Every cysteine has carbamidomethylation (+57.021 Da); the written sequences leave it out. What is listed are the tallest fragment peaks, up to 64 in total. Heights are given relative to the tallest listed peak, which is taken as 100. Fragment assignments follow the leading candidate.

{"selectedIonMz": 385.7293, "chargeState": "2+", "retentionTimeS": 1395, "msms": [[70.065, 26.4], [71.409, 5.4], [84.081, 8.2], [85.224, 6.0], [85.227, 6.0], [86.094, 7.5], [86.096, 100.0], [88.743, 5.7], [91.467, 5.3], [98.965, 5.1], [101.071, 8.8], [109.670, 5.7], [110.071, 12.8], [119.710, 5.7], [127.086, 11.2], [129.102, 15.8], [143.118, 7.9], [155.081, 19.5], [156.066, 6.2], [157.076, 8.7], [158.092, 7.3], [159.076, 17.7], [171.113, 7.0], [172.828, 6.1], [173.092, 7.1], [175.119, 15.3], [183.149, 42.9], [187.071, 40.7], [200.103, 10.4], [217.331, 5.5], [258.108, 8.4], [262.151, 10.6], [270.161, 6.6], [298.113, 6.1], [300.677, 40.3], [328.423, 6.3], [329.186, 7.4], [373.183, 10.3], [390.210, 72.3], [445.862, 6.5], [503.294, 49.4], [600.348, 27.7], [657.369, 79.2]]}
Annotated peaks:
  70.065 immonium P
  86.096 immonium L/I
  101.071 immonium Q
  127.086 internal GP-CO
  143.118 a(2)
  155.081 internal GP
  158.092 y(1)-NH3
  171.113 b(2)
  175.119 y(1)
  262.151 y(2)
  300.677 y(5) 2+
  329.186 y(6) 2+
  373.183 y(3)-NH3
  390.210 y(3)
  503.294 y(4)
  600.348 y(5)
  657.369 y(6)
Suggested sequence: IGPIQSR (0.99)
Mods: none
Elemental formula: C33H59N11O10
Explained intensity: 65%
Neutral mass: 769.444 Da
Termini: one end was not made by the enzyme
Residues whose order the peaks leave open: none

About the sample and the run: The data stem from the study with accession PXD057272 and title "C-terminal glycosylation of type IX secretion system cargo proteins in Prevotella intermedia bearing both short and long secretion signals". The material is from Prevotella intermedia ATCC 25611 = DSM 20706. Digestion: trypsin. Spectra were acquired on Orbitrap Fusion Lumos.